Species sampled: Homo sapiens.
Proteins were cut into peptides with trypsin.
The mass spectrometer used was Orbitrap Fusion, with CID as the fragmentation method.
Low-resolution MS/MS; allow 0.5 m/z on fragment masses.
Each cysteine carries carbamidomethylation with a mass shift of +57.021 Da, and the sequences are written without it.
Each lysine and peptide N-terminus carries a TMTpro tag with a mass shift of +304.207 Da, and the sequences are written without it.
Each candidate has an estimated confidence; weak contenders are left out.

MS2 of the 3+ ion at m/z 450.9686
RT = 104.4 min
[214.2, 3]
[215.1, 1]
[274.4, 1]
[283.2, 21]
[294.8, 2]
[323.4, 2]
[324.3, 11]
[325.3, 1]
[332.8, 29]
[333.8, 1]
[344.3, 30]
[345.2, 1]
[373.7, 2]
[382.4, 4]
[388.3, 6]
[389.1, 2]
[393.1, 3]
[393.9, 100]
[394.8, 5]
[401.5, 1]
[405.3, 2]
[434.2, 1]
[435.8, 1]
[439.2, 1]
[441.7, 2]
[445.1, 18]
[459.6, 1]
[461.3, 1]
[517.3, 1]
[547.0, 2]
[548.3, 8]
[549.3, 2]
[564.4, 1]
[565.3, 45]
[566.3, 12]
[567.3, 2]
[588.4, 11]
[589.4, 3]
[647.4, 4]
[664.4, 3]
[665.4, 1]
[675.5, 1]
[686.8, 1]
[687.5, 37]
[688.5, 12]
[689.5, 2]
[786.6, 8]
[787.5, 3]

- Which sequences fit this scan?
  VIAVVNK 0.90

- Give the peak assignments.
  y2 at 565.3; y2++ at 283.2; y3 at 664.4; y3++ at 332.8; y4++ at 382.4; b3 at 588.4; b4 at 687.5; b4++ at 344.3; b5 at 786.6; b5++ at 393.9; y2-NH3 at 548.3; y3-NH3 at 647.4; b6-H2O++ at 441.7; precursor-H2O+++ at 445.1; y2-NH3 isotope at 549.3; y2 isotope at 566.3; b3 isotope at 589.4; y3 isotope at 665.4; b4 isotope at 688.5; b5 isotope at 787.5

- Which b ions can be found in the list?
  b3, b4 and b5.

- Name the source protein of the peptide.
  Afadin (AFDN, P55196), residues 663 to 669.

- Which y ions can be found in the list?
  y2, y3 and y4.

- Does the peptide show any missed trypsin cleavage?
  Zero.